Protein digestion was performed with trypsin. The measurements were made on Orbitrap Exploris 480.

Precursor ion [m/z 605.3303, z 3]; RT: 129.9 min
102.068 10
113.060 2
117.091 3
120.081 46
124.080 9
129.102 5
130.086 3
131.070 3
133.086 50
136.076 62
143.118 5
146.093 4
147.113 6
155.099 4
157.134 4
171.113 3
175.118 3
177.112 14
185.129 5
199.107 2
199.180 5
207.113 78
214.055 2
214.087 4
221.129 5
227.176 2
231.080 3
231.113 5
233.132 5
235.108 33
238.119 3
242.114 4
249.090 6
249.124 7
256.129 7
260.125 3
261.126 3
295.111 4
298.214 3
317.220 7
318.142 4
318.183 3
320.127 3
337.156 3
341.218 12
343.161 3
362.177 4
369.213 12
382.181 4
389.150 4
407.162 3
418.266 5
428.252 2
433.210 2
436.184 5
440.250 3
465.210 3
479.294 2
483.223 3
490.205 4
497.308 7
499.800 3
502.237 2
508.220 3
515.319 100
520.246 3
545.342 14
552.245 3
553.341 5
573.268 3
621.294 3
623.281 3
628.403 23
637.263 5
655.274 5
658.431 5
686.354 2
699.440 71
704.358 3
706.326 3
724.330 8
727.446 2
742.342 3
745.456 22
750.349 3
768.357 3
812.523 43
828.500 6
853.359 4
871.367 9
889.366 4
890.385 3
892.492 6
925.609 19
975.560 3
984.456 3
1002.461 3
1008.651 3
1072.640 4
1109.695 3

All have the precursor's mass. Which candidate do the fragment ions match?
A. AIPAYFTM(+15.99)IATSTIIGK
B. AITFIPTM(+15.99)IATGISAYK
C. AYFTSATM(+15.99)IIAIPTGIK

Answer: C
Matched ions (b and y): 3 for A, 2 for B and 14 for C.

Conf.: 99%
Ions assigned:
Imm-F: 120.081
y1-H2O+: 129.102
y1-NH3+: 130.086
Imm-Y: 136.076
int GI-CO: 143.118
y1+: 147.113
int IA-CO: 157.134
int GI: 171.113
int IA: 185.129
int PT: 199.107
int II-CO: 199.180
a2+: 207.113
int FT-CO: 221.129
int II: 227.176
int TM(+15.99)-H2O: 231.080
int FT-H2O: 231.113
int M(+15.99)I-CO: 233.132
b2+: 235.108
int PTG-H2O: 238.119
int TSA-H2O: 242.114
int TM(+15.99): 249.090
int FT: 249.124
int PTG: 256.129
int TSA: 260.125
int M(+15.99)I: 261.126
int IIA: 298.214
y3+: 317.220
int ATM(+15.99): 320.127
y7-H2O++: 341.218
int TM(+15.99)I: 362.177
int IPTG: 369.213
b3+: 382.181
int SATM(+15.99): 407.162
y4+: 418.266
int ATM(+15.99)I: 433.210
b4-H2O+: 465.210
b4+: 483.223
y5-H2O+: 497.308
y5+: 515.319
b5-H2O+: 552.245
b6-H2O+: 623.281
y6+: 628.403
y7+: 699.440
b7-H2O+: 724.330
b7+: 742.342
y8+: 812.523
b8-H2O+: 871.367
y9+: 925.609
b9-H2O+: 984.456
b9+: 1002.461
y10-CH4SO+: 1008.651
y10+: 1072.640
y11-CH4SO+: 1109.695